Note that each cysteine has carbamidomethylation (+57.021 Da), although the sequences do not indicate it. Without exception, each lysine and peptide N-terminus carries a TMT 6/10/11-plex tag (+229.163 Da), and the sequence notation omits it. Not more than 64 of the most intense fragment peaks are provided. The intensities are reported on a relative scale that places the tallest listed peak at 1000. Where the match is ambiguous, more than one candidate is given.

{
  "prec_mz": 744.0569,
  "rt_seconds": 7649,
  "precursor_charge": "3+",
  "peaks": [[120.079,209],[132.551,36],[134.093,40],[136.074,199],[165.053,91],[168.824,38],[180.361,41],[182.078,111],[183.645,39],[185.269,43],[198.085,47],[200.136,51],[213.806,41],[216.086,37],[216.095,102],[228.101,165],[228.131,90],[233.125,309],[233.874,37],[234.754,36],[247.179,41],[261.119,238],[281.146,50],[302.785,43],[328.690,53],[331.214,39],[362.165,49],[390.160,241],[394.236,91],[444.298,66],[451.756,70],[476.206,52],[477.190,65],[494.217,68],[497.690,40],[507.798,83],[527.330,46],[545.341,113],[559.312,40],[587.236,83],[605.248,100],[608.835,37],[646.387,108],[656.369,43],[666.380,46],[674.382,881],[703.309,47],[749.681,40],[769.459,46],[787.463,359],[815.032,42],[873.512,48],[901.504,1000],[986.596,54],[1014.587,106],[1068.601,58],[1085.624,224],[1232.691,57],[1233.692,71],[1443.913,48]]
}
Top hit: TLTEINIAFLPYESQVY (prob. 0.99)
Mods: only the fixed ones
Calculated monoisotopic mass: 2229.1772 Da
Matched intensity: 76%
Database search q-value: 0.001
Protein's organism: Mus musculus
Peptide ends: one end was not made by the enzyme
Assigned peaks: F immonium (120.079), Y immonium (136.074), y1 (182.078), SQ-18 internal (198.085), IN-28 internal (200.136), SQ internal (216.095), IN internal (228.131), PY-28 internal (233.125), PY internal (261.119), y2 (281.146), b1 (331.214), PYE internal (390.160), b2 (444.298), PYES internal (477.190), b3-18 (527.330), b3 (545.341), PYESQ internal (605.248), a4 (646.387), b4-18 (656.369), b4 (674.382), b5-18 (769.459), b5 (787.463), a6 (873.512), b6 (901.504), a7 (986.596), b7 (1014.587), b8-17 (1068.601), b8 (1085.624), b9 (1232.691), b9 M+1 (1233.692)

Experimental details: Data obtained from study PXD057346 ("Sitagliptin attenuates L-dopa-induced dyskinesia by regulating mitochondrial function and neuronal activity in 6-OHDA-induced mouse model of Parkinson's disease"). The sample material stems from Mus musculus. Conditions of this sample: run type: fraction series; material: striatum; mixed conditions: vehicle + L-dopa and sitagliptin + L-dopa; fraction: fraction 09. Enzymatic digestion was performed using trypsin. The instrument in this experiment was Orbitrap Exploris 240; ions were fragmented by HCD.